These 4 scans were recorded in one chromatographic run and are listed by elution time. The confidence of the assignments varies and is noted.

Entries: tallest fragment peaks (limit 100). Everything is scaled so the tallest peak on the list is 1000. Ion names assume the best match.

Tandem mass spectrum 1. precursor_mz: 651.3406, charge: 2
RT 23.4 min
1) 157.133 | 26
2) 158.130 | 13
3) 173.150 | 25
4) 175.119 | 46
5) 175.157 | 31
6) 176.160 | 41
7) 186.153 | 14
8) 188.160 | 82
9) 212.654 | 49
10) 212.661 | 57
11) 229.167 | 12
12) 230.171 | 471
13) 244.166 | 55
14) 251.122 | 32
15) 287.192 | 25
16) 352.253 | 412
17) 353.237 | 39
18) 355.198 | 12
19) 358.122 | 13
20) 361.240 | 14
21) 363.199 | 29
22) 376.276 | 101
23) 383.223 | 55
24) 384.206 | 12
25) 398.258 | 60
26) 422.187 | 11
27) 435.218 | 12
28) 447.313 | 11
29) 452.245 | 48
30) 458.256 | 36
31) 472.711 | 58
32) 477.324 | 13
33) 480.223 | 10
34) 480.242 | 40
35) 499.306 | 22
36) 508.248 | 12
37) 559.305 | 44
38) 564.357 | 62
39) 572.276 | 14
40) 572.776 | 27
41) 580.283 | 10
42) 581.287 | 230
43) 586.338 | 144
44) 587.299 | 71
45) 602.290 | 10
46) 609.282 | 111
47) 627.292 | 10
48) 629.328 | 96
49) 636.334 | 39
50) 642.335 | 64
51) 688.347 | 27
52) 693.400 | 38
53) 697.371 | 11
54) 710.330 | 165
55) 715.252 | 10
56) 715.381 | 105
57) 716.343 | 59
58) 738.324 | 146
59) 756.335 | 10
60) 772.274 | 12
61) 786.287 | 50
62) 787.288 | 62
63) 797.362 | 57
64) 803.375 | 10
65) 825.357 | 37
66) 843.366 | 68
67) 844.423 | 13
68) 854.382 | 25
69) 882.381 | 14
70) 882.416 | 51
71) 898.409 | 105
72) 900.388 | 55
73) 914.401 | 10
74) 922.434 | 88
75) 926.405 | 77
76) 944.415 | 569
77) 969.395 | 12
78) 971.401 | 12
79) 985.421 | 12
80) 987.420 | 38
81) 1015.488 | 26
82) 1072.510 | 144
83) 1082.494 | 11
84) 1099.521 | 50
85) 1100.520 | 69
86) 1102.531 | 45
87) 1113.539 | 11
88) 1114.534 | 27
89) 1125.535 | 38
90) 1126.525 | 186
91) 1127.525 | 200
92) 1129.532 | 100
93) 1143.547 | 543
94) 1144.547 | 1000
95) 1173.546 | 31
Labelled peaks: 376.276 y1, 477.324 y2, 564.357 y3, 715.381 y4, 844.423 y5, 1015.488 y7, 508.248 y7^2+, 287.192 b1, 458.256 b3, 587.299 b4, 738.324 b5, 825.357 b6, 926.405 b7, 697.371 y4-H2O, 559.305 a4, 710.330 a5, 797.362 a6, 898.409 a7, 642.335 precursor-H2O^2+, 230.171 whole tag
Sequence: (tmt)-GGNEESTK(tmt) with a sodium ion in place of a proton (+21.982 Da) (unlocalised)
Certainty: 40%

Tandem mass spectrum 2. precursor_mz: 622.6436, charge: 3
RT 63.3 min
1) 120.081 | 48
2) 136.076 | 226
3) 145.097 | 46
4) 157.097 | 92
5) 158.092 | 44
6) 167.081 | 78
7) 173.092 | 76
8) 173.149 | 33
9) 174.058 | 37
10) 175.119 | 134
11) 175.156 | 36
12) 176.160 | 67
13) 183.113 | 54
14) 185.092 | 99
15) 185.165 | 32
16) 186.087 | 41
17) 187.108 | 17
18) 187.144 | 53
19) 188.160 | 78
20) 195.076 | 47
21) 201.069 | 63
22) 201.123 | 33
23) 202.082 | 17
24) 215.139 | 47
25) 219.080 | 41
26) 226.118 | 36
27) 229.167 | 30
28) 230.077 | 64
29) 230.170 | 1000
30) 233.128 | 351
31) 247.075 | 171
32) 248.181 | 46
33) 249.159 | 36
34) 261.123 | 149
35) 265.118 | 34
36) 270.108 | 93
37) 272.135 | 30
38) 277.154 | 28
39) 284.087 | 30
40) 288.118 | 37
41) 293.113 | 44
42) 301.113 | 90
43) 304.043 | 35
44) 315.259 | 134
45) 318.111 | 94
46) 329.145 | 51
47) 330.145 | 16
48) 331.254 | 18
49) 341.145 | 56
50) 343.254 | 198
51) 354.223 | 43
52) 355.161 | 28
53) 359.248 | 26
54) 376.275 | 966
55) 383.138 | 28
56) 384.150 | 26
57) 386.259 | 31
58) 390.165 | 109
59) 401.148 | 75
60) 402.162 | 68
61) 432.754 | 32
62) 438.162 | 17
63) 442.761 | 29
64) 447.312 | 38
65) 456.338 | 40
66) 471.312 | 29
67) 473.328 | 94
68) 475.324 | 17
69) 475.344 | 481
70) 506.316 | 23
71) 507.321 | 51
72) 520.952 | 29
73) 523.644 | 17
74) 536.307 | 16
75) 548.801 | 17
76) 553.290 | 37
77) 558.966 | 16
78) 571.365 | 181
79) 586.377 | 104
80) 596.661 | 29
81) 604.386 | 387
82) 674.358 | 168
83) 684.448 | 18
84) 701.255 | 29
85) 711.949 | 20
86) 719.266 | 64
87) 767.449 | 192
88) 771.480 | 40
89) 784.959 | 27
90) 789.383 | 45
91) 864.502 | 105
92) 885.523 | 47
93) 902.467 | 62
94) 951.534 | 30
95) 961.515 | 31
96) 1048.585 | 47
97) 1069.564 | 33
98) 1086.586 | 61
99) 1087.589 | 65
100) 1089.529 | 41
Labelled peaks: 376.275 y1, 475.344 y2, 604.386 y3, 767.449 y4, 864.502 y5, 432.754 y5^2+, 951.534 y6, 1048.585 y7, 247.075 b2, 318.111 b3, 719.266 b7, 359.248 y1-NH3, 586.377 y3-H2O, 401.148 b4-H2O, 701.255 b7-H2O, 219.080 a2, 270.108 internal DAT-H2O, 288.118 internal DAT, 301.113 internal AND, 329.145 internal NDV, 390.165 internal PYE, 402.162 internal TAND, 136.076 imm. Y, 230.170 whole tag
Sequence: MDATANDVPSPYEVK(tmt)
Certainty: 99%
Calculated monoisotopic mass: 1864.9080 Da

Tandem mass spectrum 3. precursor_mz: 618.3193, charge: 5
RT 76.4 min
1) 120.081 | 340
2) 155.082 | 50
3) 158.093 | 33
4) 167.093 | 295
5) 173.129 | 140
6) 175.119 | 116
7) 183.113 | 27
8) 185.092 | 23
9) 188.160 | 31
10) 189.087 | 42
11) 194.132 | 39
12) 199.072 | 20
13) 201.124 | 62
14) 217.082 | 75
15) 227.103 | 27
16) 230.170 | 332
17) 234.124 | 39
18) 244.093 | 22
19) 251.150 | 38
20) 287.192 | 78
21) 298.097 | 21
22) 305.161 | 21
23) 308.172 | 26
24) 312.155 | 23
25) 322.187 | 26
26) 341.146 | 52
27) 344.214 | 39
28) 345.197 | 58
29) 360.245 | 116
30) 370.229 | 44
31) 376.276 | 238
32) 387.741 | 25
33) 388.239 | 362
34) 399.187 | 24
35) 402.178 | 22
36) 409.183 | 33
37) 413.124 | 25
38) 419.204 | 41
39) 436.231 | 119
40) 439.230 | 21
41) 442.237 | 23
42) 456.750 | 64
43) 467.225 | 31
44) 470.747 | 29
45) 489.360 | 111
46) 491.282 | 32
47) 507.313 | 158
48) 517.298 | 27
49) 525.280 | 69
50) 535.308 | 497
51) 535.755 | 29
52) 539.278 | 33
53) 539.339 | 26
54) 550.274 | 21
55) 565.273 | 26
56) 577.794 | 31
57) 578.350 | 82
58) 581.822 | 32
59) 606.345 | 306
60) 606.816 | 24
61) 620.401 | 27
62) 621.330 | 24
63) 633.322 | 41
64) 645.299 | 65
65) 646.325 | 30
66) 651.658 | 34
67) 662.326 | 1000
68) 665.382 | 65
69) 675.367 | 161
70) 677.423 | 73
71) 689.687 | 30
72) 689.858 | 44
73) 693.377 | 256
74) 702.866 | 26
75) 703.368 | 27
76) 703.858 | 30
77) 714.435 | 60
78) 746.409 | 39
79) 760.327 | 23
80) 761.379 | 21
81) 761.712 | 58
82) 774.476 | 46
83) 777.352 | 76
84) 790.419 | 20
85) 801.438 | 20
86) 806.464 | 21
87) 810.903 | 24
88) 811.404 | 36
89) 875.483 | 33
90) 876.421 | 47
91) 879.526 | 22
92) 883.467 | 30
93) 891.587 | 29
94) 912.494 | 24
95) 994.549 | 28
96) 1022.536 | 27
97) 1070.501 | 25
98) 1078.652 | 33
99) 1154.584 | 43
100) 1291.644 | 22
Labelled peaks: 175.119 y1, 322.187 y2, 436.231 y3, 565.273 y4, 662.326 y5, 777.352 y6, 876.421 y7, 1070.501 y8, 535.755 y8^2+, 651.658 y13^3+, 761.379 y16^3+, 287.192 b1, 388.239 b2, 535.308 b3, 606.345 b4, 693.377 b5, 806.464 b6, 1022.536 b8, 158.093 y1-NH3, 305.161 y2-NH3, 419.204 y3-NH3, 645.299 y5-NH3, 760.327 y6-NH3, 370.229 b2-H2O, 517.298 b3-H2O, 675.367 b5-H2O, 875.483 b7-H2O, 360.245 a2, 507.313 a3, 578.350 a4, 665.382 a5, 173.129 internal SL-CO, 183.113 internal SL-H2O, 189.087 internal SE-CO, 199.072 internal SE-H2O, 201.124 internal SL, 217.082 internal SE, 227.103 internal PE, 244.093 internal EN, 251.150 internal LH, 298.097 internal HC(cam), 308.172 internal LH(cam), 312.155 internal VDP, 341.146 internal PEN, 409.183 internal H(cam)VD, 413.124 internal HC(cam)D, 467.225 internal SELH, 633.322 internal C(cam)DK(tmt), 746.409 internal C(cam)DK(tmt)L, 120.081 imm. F, 230.170 whole tag
Sequence: (tmt)-GTFASLSELHC(cam)DK(tmt)LH(cam)VDPENFR
Certainty: 75%

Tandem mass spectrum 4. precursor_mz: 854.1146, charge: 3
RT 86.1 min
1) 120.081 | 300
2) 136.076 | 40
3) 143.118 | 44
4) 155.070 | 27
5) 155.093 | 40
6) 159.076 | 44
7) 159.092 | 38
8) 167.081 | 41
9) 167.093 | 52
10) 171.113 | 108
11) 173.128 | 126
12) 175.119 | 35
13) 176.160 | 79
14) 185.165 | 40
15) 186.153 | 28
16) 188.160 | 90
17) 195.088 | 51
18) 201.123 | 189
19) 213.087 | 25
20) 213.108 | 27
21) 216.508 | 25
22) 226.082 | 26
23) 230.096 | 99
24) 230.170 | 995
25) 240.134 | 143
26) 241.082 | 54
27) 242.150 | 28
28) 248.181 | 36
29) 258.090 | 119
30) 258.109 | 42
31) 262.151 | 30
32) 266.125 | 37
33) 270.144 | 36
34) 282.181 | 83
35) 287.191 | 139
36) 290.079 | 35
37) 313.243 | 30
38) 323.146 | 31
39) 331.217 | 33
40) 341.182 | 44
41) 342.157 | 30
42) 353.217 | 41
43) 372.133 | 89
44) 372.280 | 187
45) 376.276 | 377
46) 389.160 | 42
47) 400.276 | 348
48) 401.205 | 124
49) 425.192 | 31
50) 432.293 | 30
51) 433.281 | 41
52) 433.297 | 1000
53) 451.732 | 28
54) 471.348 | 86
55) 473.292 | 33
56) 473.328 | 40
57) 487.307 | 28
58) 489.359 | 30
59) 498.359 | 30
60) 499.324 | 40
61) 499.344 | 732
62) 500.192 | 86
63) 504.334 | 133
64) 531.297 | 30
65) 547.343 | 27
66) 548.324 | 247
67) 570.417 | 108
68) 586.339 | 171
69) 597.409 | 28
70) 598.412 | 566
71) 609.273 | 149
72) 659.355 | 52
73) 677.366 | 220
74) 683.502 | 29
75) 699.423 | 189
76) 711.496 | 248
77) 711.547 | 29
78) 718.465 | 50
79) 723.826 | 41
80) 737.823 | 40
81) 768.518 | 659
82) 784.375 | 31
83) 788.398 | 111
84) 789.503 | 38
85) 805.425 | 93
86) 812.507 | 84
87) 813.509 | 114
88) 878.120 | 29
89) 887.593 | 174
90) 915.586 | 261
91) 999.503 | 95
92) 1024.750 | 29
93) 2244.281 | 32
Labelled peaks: 376.276 y1, 433.297 y2, 548.324 y3, 677.366 y4, 805.425 y5, 999.503 y7, 287.191 b1, 400.276 b2, 499.344 b3, 598.412 b4, 711.496 b5, 768.518 b6, 915.586 b7, 531.297 y3-NH3, 659.355 y4-H2O, 788.398 y5-NH3, 372.280 a2, 471.348 a3, 570.417 a4, 683.502 a5, 887.593 a7, 143.118 internal LG-CO, 167.093 internal GH-CO, 171.113 internal LG, 195.088 internal GH, 230.096 internal PC(cam)-CO, 258.090 internal PC(cam), 258.109 internal QE, 266.125 internal HQ, 323.146 internal GHQ, 342.157 internal FGH, 372.133 internal PC(cam)N, 500.192 internal PC(cam)NQ, 120.081 imm. F, 230.170 whole tag
Sequence: (tmt)-GLVVLGFPC(cam)NQFGHQEN(deam)GK(tmt)
Certainty: 99%
Calculated monoisotopic mass: 2559.3310 Da

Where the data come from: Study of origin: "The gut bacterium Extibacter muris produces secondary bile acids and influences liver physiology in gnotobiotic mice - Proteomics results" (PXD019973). The sample is from Mus musculus. Recorded for this sample: material: liver. Proteolytic enzyme: trypsin. Acquisition instrument: Q Exactive HF.